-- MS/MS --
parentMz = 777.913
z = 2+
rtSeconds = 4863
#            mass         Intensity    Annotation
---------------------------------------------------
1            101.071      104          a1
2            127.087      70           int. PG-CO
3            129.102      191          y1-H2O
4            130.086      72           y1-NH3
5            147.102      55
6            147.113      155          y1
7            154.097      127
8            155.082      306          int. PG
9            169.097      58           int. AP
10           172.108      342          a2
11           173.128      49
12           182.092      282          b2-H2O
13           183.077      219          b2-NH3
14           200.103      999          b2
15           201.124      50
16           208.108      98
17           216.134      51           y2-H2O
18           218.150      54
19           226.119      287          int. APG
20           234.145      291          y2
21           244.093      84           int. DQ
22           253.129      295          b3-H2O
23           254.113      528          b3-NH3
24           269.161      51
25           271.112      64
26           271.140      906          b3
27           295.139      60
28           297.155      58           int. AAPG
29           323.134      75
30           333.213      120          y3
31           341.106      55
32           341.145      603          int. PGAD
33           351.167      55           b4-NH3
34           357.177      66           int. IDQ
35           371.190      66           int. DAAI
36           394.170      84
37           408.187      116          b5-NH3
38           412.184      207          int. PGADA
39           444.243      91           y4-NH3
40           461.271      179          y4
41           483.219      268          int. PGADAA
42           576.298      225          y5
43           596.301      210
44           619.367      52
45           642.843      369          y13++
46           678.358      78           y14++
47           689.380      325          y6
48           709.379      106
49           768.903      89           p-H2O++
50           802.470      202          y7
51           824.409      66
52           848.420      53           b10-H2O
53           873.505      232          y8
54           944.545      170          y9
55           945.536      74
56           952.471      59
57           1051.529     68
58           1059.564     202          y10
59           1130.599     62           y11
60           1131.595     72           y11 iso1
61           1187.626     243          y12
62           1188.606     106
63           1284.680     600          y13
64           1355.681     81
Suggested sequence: QAAPGADAAIIDQVSK
ID confidence: 99%
Could also be: none in contention
PTMs: none | Molecular formula: C66H111N19O24 | Share of listed intensity explained: 86% | Backbone bonds with an ion: 14 of 15 | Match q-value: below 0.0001

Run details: organism=Chlamydomonas reinhardtii. Conditions of this sample: strain: 21gr (CC-1690, mt+); genotype: wild type; material: cilia. Protease for the digest: trypsin. Instrument and fragmentation method: Q Exactive HF, HCD.